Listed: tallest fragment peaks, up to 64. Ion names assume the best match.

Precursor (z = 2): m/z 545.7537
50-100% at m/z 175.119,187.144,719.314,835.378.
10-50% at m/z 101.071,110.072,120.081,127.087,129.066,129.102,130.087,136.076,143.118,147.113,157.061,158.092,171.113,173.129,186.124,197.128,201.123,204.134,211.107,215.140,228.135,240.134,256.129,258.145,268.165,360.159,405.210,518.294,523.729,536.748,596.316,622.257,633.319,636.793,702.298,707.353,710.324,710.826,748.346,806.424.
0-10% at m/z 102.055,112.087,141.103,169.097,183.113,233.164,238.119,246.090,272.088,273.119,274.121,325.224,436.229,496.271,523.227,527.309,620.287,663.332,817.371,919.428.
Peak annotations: y1 +R (175.119); y3 +TE (405.210); y4 +L (518.294); y5 +D (633.319); y6 +D (748.346); y7 +S (835.378); b1 +(fo)-Q (157.061); b2 +V (256.129); y1-NH3 (158.092); y7-H2O (817.371); b2-H2O (238.119); a1 (129.066); a2 (228.135); p-H2O++ (536.748); immonium Q (101.071); immonium E (102.055); immonium R-NH3 (112.087)
Interpretation: (fo)-QVSDDLTER - leaning
Neutral mass: 1089.493 Da

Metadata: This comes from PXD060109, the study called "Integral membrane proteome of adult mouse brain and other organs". Taxonomy: Mus musculus. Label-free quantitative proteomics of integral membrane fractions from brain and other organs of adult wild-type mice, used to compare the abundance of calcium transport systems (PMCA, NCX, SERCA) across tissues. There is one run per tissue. Sample details: genotype: wild type; material: skeletal muscle; extract: integral membrane fraction (carbonate-extracted); time: adult. The digesting enzyme was trypsin.